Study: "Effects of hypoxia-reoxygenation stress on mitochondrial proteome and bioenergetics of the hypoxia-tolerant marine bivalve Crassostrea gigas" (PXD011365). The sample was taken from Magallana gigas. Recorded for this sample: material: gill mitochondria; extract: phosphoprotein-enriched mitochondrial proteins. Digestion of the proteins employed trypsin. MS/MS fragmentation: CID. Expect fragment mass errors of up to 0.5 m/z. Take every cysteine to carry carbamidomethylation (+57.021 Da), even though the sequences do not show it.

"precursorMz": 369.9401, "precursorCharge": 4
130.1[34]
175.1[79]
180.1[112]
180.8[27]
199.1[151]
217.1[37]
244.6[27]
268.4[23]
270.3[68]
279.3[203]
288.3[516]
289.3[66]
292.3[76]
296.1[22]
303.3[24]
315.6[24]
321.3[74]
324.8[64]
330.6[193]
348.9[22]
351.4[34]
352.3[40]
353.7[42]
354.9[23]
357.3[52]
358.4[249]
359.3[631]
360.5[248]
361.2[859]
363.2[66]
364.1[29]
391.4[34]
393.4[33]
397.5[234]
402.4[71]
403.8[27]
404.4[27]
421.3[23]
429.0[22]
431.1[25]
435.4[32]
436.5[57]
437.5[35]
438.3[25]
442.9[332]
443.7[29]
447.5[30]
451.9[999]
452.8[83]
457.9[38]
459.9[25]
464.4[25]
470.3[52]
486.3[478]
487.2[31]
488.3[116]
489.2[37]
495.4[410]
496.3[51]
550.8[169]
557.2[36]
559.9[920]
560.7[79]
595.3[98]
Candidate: VCHAHPTVSEALR - secure, 99%
Modifications: only the fixed ones | Precursor mass error: +0.7 ppm | Bonds covered: 6 of 12 | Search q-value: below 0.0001 | Residues the ladder does not order: V1-H3, A4-V8
Explained peaks:
| m/z | ion |
|---|---|
| 175.1 | y1 |
| 180.1 | y3^2+ |
| 199.1 | b3^2+ |
| 288.3 | y2 |
| 330.6 | b9^3+ |
| 359.3 | y3 |
| 361.2 | y10^3+ |
| 397.5 | b11^3+ |
| 442.9 | b8-H2O^2+ |
| 451.9 | b8^2+ |
| 486.3 | b9-H2O^2+ |
| 488.3 | y4 |
| 489.2 | y4 M+1 |
| 495.4 | b9^2+ |
| 550.8 | b10-H2O^2+ |
| 559.9 | b10^2+ |
| 595.3 | b11^2+ |